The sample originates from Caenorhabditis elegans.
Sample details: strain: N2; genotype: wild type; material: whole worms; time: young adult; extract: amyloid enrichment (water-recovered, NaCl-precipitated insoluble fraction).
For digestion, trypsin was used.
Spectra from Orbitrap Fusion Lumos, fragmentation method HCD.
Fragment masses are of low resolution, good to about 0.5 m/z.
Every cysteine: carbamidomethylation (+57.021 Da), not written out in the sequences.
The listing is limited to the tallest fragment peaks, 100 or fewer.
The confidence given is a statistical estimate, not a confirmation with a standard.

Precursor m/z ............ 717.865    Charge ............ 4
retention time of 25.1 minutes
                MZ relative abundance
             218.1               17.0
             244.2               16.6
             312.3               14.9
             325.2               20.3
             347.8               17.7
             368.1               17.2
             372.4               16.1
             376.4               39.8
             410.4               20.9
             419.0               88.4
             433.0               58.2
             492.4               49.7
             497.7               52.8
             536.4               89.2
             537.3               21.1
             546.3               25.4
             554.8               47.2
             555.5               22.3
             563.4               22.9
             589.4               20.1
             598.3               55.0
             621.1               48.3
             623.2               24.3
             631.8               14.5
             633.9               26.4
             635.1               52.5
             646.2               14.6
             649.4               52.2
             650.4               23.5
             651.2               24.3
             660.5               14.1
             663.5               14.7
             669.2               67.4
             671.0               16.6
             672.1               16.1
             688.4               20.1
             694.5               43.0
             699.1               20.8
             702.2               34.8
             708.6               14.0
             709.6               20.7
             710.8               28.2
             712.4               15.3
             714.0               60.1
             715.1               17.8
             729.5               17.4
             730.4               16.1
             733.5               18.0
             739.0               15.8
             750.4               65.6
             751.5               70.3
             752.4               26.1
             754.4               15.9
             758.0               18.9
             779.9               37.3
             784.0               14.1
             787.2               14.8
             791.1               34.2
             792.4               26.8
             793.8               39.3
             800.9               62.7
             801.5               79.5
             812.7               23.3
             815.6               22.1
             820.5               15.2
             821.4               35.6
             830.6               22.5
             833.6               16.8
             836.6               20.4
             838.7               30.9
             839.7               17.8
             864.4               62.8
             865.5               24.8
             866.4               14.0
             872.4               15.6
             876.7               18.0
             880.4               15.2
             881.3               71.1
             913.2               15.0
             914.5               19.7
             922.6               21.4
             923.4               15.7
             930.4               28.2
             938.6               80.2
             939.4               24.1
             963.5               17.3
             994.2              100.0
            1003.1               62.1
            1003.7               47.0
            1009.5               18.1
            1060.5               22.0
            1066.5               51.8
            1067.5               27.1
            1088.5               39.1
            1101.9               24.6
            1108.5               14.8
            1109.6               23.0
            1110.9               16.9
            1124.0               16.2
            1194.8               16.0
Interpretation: KLLHMAGIEDCYTAAKGSTATLGNFAK (0.99)
Formula: C125H202N34O39S2 | Bonds covered: 17 of 26 | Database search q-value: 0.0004 | From protein: Small ribosomal subunit protein uS5 (rps-2, P51403) | Position in protein: 208-234 | Protein's organism: Caenorhabditis elegans | Precursor neutral mass: 2867.431 Da
Peak annotations: b5(2+) = 312.3 | y6(2+) = 325.2 | b6(2+) = 347.8 | b8(2+) = 433.0 | b4 = 492.4 | y5 = 536.4 | y5 iso1 = 537.3 | b10(2+) = 554.8 | b17(3+) = 621.1 | b11(2+) = 635.1 | y6 = 649.4 | y6 iso1 = 650.4 | y14(2+) = 669.2 | b6 = 694.5 | b7-H2O or y7-NH3 = 733.5 | y7 = 750.4 | b7 = 751.5 | b7 iso1 = 752.4 | y16(2+) = 800.9 | y8 = 821.4 | a8 = 836.6 | b8 = 864.4 | b8 iso1 = 865.5 | y17(2+) = 881.3 | y9 = 922.6 | y18(2+) = 938.6 | y19(2+) = 1003.1 | y10 = 1009.5 | y11 = 1066.5 | y11 iso1 = 1067.5 | y21(2+) = 1088.5 | b21(2+) = 1110.9 | y12 = 1194.8